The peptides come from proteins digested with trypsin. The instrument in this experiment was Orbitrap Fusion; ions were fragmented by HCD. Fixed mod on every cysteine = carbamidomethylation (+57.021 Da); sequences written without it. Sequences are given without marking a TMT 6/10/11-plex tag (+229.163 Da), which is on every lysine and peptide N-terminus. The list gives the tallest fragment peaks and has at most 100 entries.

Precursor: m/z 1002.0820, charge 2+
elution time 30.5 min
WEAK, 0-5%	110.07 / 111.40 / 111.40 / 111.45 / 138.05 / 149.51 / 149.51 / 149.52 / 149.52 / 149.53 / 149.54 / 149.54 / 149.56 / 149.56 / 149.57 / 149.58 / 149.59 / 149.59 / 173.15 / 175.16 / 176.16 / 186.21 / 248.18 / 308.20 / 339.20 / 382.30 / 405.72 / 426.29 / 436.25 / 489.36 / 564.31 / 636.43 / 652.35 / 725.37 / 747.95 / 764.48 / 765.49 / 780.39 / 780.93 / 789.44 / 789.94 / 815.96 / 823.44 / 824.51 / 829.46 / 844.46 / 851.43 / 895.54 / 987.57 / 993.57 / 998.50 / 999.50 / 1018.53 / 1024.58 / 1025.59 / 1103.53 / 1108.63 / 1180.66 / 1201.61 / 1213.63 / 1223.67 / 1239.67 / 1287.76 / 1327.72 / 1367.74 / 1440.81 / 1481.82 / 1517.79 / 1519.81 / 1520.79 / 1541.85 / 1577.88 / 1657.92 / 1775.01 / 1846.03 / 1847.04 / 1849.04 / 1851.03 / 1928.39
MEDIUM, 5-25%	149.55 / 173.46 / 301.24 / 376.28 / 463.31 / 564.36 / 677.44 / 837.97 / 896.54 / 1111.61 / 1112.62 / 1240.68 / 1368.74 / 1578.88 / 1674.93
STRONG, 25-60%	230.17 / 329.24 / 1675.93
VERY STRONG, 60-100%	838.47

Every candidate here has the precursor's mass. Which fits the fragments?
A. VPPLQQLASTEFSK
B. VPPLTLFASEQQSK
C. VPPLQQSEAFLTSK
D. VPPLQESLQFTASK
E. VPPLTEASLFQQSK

The answer is C.

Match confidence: 99%
Ions assigned: {"329.24": "b1+", "230.17": "tag ion", "301.24": "a1+", "837.97": "y13++", "1674.93": "y13+", "1112.62": "y8+ M+1", "564.36": "y3+", "376.28": "y1+", "677.44": "y4+", "1111.61": "y8+", "463.31": "y2+", "896.54": "y6+ M+1", "829.46": "y13-NH3++", "895.54": "y6+", "824.51": "y5+", "436.25": "PPLQ internal", "993.57": "precursor-NH3++", "308.20": "PPL internal", "426.29": "b2+", "1239.67": "y9+", "1024.58": "y7+", "636.43": "b4+", "1657.92": "y13-NH3+", "339.20": "PLQ internal", "564.31": "PPLQQ internal", "780.93": "y12-NH3++", "789.44": "y12++", "764.48": "b5+", "1367.74": "y10+", "1108.63": "b8+", "1577.88": "y12+"}